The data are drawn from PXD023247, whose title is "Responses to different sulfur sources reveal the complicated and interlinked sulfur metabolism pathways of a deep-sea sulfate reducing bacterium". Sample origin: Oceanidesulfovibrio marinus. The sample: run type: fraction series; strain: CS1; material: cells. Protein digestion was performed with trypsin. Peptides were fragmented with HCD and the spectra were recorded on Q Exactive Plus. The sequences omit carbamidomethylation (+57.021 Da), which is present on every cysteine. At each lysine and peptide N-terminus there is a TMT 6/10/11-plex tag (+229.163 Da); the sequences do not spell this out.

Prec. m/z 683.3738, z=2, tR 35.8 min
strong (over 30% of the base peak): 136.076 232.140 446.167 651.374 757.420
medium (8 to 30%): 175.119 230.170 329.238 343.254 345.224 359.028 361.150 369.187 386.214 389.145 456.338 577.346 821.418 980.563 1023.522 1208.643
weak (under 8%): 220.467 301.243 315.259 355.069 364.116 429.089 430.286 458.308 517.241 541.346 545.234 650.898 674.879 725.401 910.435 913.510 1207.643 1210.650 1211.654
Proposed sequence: VTPM[Oxidation]DIAFAR
Confidence: fairly confident, 90%
Error: +0.4 ppm; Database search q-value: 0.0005
Identified fragments: 175.119 -> y1; 230.170 -> intact tag; 301.243 -> a1; 329.238 -> b1; 430.286 -> b2; 577.346 -> y5; 651.374 -> parent-CH4SO++; 725.401 -> b5-CH4SO